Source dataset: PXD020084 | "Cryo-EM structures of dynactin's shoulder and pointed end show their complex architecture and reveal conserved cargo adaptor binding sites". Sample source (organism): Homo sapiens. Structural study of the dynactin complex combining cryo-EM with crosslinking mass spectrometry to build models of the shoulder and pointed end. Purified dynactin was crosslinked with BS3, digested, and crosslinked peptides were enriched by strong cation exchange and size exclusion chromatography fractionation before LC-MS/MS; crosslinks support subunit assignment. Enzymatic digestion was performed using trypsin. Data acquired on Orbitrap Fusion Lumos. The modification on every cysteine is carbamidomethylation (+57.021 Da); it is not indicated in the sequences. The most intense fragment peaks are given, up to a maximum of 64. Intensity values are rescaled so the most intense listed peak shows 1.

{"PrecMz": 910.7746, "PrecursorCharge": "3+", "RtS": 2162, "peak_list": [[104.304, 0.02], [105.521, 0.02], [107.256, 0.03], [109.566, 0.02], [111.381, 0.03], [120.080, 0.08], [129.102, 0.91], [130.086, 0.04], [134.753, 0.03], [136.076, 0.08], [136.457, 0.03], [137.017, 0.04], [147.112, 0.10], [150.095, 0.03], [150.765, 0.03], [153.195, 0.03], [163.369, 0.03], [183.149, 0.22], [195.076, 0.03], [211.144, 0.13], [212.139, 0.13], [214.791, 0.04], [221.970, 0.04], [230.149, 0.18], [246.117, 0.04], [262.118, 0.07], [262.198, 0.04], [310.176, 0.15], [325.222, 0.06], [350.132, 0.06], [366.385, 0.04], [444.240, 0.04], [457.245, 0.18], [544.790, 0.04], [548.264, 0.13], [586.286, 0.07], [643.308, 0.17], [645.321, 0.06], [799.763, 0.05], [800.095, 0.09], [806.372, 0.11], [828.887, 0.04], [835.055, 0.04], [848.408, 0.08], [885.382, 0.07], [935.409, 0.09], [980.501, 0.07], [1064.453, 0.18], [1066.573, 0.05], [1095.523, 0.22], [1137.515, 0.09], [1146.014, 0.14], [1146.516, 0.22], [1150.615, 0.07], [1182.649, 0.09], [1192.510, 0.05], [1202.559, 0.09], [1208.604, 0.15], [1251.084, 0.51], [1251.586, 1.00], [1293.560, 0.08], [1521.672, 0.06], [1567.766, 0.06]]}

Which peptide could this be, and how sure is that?
* TKPIWTRNPDDITQEEYGEFYK 99%

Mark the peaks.
F immonium 120.080; y1-H2O 129.102; y1-NH3 130.086; Y immonium 136.076; y1 147.112; b2-H2O 212.139; b2 230.149; y2 310.176; int. EYG 350.132; y3 457.245; y4 586.286; y5 643.308; y6 806.372; y7 935.409; y8 1064.453; y18++ 1146.014; y18++ 13C 1146.516; y9 1192.510; y19++ 1202.559; y20++ 1251.084; y20++ 13C 1251.586; y10 1293.560; y12 1521.672

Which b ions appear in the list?
b2.